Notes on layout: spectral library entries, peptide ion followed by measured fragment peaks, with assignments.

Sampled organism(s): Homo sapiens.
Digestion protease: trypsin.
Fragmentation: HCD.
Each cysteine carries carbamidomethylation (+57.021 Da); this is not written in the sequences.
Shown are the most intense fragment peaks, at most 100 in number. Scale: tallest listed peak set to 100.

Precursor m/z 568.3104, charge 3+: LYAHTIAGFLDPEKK
120.08 (100%) "F immonium"; 129.10 (41%) "y(1)-H2O+"; 130.07 (2%); 130.09 (10%) "y(1)-NH3+"; 136.08 (59%) "Y immonium"; 143.12 (2%)
147.11 (13%) "y(1)+"; 157.13 (6%) "int IA-CO"; 159.09 (7%); 173.13 (2%); 175.12 (6%); 177.10 (4%) "int GF-CO"
178.09 (2%); 185.09 (2%); 185.13 (2%) "int IA"; 186.09 (2%); 186.12 (3%); 187.14 (2%) "int TI-CO"
191.12 (6%); 199.11 (2%) "int PE-CO"; 199.18 (2%); 201.12 (2%) "int LD-CO"; 203.10 (3%); 203.12 (3%)
205.10 (3%) "int GF"; 209.10 (6%) "int AH"; 215.14 (2%) "int TI"; 223.11 (18%); 227.10 (9%) "int PE"; 229.12 (2%) "int LD"
230.15 (2%); 231.11 (11%); 233.16 (2%); 235.11 (7%) "int YA"; 239.11 (2%) "int HT"; 240.13 (2%)
244.16 (2%); 248.16 (19%); 249.12 (15%); 249.16 (13%) "a(2)+"; 251.10 (3%); 251.16 (2%) "y(4)++"
257.20 (3%) "y(2)-H2O+"; 259.11 (2%); 260.20 (2%); 262.12 (2%); 267.11 (2%); 275.21 (14%) "y(2)+"
277.12 (3%); 277.15 (5%) "b(2)+"; 278.15 (2%); 283.14 (9%); 286.15 (2%); 303.18 (21%)
310.15 (2%) "int AHT"; 311.14 (2%); 319.11 (2%); 342.13 (5%) "int DPE"; 355.20 (11%) "int PEK"; 373.21 (2%)
391.20 (2%); 394.12 (2%); 418.20 (3%); 436.34 (5%); 501.30 (43%) "y(4)+"; 516.23 (2%)
531.29 (5%); 549.42 (23%); 586.29 (6%) "b(5)+"; 616.33 (12%) "y(5)+"; 638.35 (4%); 644.38 (2%)
657.34 (2%); 672.39 (2%); 681.37 (3%) "b(6)-H2O+"; 699.38 (2%) "b(6)+"; 700.38 (3%); 714.35 (2%)
715.41 (3%); 729.41 (6%) "y(6)+"; 753.38 (3%); 770.43 (2%) "b(7)+"; 784.31 (2%); 809.43 (2%) "b(8)-H2O+"
827.44 (9%) "b(8)+"; 844.45 (2%); 868.40 (12%); 871.35 (5%); 908.47 (2%); 933.50 (6%) "y(8)+"
972.42 (2%); 974.51 (6%) "b(9)+"; 1004.53 (3%) "y(9)+"; 1031.46 (5%); 1034.39 (2%); 1118.50 (5%)
1171.55 (2%); 1218.64 (2%); 1266.08 (2%); 1296.62 (2%)
Reliability: high

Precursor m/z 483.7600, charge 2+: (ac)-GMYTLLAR
119.05 (3%); 136.08 (67%) "Y immonium"; 158.09 (3%) "y(1)-NH3+"; 175.12 (15%) "y(1)+"; 187.14 (3%) "int TL-CO"; 192.10 (4%)
203.09 (1%) "a(2)+"; 211.10 (1%); 215.14 (5%) "int TL"; 229.13 (5%) "y(2)-NH3+"; 231.08 (13%) "b(2)+"; 237.12 (4%) "int YT-CO"
246.16 (14%) "y(2)+"; 247.11 (5%) "int YT-H2O"; 253.14 (100%); 265.12 (7%) "int YT"; 267.12 (8%) "int MY-CO"; 295.11 (1%) "int MY"
328.22 (3%) "int TLL"; 342.22 (4%) "y(3)-NH3+"; 359.24 (23%) "y(3)+"; 359.72 (4%) "y(6)-H2O++"; 360.19 (3%); 366.15 (3%) "a(3)+"
394.14 (5%) "b(3)+"; 396.16 (1%) "int MYT"; 455.30 (1%) "y(4)-NH3+"; 472.33 (41%) "y(4)+"; 475.26 (1%); 477.18 (13%) "b(4)-H2O+"
495.19 (4%) "b(4)+"; 529.35 (2%); 555.37 (3%) "y(5)-H2O+"; 556.35 (1%) "y(5)-NH3+"; 573.37 (90%) "y(5)+"; 583.36 (6%)
590.27 (2%) "b(5)-H2O+"; 692.42 (1%); 718.43 (18%) "y(6)-H2O+"; 736.44 (54%) "y(6)+"
Reliability: high

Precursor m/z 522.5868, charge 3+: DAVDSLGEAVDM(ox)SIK
113.20 (2%); 114.02 (2%); 121.16 (2%); 129.10 (2%) "y(1)-H2O+"; 130.09 (4%) "y(1)-NH3+"; 141.07 (12%)
143.12 (15%) "int AV-CO"; 145.27 (2%); 147.11 (8%) "y(1)+"; 159.08 (73%) "a(2)+"; 159.09 (4%); 160.08 (3%) "a(2)+ isotope"
170.05 (6%); 171.11 (6%) "int AV"; 173.13 (8%) "int SL-CO"; 187.07 (72%) "b(2)+"; 187.11 (5%) "int VD-CO"; 201.12 (4%) "int SL"
203.07 (8%) "int DS"; 215.10 (18%) "int VD"; 236.96 (3%); 240.14 (5%); 244.11 (6%); 258.11 (6%) "int GEA"
258.15 (5%) "a(3)+"; 263.07 (7%) "int DM(ox)"; 268.10 (3%); 268.13 (3%) "b(3)-H2O+"; 270.14 (5%); 278.14 (3%)
278.72 (3%); 284.12 (7%) "int VDS-H2O"; 286.14 (18%) "b(3)+"; 298.14 (20%); 302.14 (13%) "int VDS"; 332.09 (4%) "int DM(ox)S-H2O"
347.23 (14%) "y(3)+"; 350.10 (4%) "int DM(ox)S"; 354.68 (6%) "y(6)++"; 371.12 (4%); 373.17 (4%) "a(4)+"; 389.13 (6%)
390.20 (4%) "y(7)++"; 401.17 (7%) "b(4)+"; 430.27 (19%) "y(4)-CH4SO+"; 456.21 (4%); 458.22 (5%); 484.21 (7%)
488.20 (13%) "b(5)+"; 494.27 (27%) "y(4)+"; 502.21 (7%); 545.30 (44%) "y(5)-CH4SO+"; 559.24 (5%); 586.22 (4%)
601.28 (5%) "b(6)+"; 609.29 (100%) "y(5)+"; 644.36 (34%) "y(6)-CH4SO+"; 658.31 (4%) "b(7)+"; 672.33 (4%); 708.36 (74%) "y(6)+"
715.41 (40%) "y(7)-CH4SO+"; 779.40 (44%) "y(7)+"; 787.36 (6%) "b(8)+"; 844.46 (4%); 901.47 (24%) "y(9)-CH4SO+"; 902.46 (6%)
947.46 (7%) "y(9)-H2O+"; 965.47 (31%) "y(9)+"; 966.47 (31%) "y(9)+ isotope"
Reliability: high